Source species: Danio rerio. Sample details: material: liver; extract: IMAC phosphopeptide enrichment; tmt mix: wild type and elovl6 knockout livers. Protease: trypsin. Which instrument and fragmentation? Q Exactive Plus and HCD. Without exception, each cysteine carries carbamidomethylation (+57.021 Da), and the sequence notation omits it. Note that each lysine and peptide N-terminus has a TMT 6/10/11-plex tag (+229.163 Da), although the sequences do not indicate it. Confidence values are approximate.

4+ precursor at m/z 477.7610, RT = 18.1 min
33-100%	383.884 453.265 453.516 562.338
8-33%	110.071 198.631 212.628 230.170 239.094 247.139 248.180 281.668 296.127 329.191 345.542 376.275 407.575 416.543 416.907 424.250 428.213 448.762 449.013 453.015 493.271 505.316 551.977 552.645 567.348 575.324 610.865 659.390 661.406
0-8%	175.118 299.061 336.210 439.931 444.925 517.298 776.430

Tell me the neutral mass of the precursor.
Using (m/z − 1.00728) × 4, the mass is 1907.015 Da.

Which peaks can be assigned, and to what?
y1	376.275
y2	505.316
y3	562.338
y4	661.406
y5	776.430
y6^2	567.348
y7^2	610.865
y7^3	407.575
y8^2	659.390
y8^3	439.931
b2	424.250
b2^2	212.628
b3^2	296.127
b7^3	416.543
b3-H3PO4	493.271
b3-H3PO4^2	247.139
b7-H3PO4^2	575.324
p-H3PO4^4	453.265
H immonium	110.071
whole tag	230.170
p-H3PO4^4 iso1	453.516

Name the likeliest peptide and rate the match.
{"GHS[Phospho]PSKDVGEK": 0.99}

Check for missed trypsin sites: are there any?
No cut occurred after K6, so the count is 1.

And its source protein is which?
CD2-associated protein (cd2ap, F1R1N9), residues 521 to 531.

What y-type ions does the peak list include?
y1, y2, y3, y4, y5, y6, y7 and y8.

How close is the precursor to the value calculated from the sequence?
With a calculated m/z of 477.7603, the error comes to +1.4 ppm.